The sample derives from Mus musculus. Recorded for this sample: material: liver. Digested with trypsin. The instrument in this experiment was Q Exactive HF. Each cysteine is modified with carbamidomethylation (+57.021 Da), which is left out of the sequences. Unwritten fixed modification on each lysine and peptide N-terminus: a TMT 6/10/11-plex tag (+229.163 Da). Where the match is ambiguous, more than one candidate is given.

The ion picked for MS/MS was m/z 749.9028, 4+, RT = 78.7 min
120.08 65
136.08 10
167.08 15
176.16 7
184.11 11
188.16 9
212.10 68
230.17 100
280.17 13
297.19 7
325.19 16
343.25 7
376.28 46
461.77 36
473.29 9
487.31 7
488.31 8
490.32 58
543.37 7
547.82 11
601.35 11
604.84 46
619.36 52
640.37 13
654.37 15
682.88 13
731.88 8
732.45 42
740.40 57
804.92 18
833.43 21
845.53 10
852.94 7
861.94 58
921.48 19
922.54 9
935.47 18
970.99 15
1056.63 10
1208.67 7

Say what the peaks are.
y1 +K	376.28
y2 +N	490.32
y3 +E	619.36
y4 +L	732.45
y5 +I	845.53
y7 +PN	1056.63
b4	922.54
b4^2	461.77
b6^2 +AT	547.82
b7 +N	1208.67
b7^2	604.84
b8^2 +V	654.37
b9^2 +G	682.88
b10^2 +D	740.40
b11^2 +E	804.92
b12^2 +G	833.43
b13^2 +G	861.94
b14^2 +F	935.47
b15^2 +A	970.99
y2-NH3	473.29
y3-H2O	601.35
b10-NH3^2	731.88
b13-H2O^2	852.94
internal PN-CO	184.11
internal PN	212.10
internal PNI	325.19
imm F	120.08
imm Y	136.08
intact tag	230.17

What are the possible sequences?
- YGKDATNVGDEGGFAPNILENK, 0.99

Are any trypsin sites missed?
Yes, 1; the enzyme did not cut after K3.

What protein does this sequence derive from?
Alpha-enolase (Eno1, P17182), residues 200 to 221.

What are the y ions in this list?
y1, y2, y3, y4, y5 and y7.